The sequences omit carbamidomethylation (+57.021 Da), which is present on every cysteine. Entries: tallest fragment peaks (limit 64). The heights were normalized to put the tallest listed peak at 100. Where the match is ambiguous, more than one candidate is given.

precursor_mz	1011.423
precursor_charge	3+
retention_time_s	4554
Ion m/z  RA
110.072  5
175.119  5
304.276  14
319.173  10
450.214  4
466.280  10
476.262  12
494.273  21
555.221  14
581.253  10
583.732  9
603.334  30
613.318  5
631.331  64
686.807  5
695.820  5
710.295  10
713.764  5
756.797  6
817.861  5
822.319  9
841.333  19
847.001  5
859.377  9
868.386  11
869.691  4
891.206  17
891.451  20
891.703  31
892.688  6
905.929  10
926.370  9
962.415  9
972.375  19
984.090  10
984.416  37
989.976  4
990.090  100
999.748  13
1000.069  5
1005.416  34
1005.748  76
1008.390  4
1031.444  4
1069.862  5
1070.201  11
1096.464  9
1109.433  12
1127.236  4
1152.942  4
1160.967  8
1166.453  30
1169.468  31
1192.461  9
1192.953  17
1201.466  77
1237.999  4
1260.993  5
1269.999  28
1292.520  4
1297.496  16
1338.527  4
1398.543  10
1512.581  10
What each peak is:
y1 175.119
y3 319.173
y4 450.214
y5 581.253
y6 710.295
y7 841.333
y8 972.375
y9 1109.433
y9(2+) 555.221
y10 1166.453
y10(2+) 583.732
y11 1297.496
y12 1398.543
y13 1512.581
y13(2+) 756.797
y14(2+) 822.319
y18(2+) 1008.390
y21(2+) 1152.942
y22(2+) 1201.466
y23(2+) 1269.999
y24(2+) 1338.527
y25(3+) 926.370
b5 494.273
b6 631.331
b16(2+) 817.861
b17(2+) 868.386
b19(2+) 962.415
b21(2+) 1096.464
y22-64(2+) 1169.468
y22-18(2+) 1192.461
y22-17(2+) 1192.953
y23-64(2+) 1237.999
y23-18(2+) 1260.993
b5-18 476.262
b6-18 613.318
b14-17(2+) 686.807
b17-18(2+) 859.377
a5 466.280
a6 603.334
parent-64(3+) 990.090
parent-18(3+) 1005.416
parent-17(3+) 1005.748
Imm-H 110.072
ID: AALTHHPAAM(+15.99)SNGNMNTMGHMMEMMGSR
Confidence: confident, 98%
Runners-up: nothing close
Modified residues: oxidation on M10
Chemical formula: C119H194N40O39S7
Explained intensity: 78%
Cleavages seen: 19 of 27
Source protein: Cyclic AMP-responsive element-binding protein 5 (CREB5, Q02930)
Neutral mass: 3031.247 Da
Order not fixed by the main ion series: A1-L3, A8-M10, S11-N14, G26-S27

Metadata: Sample: Homo sapiens. Sample details: strain: U2OS; material: cells; method: Q Exactive HF. Protease for the digest: trypsin. Ions fragmented via HCD.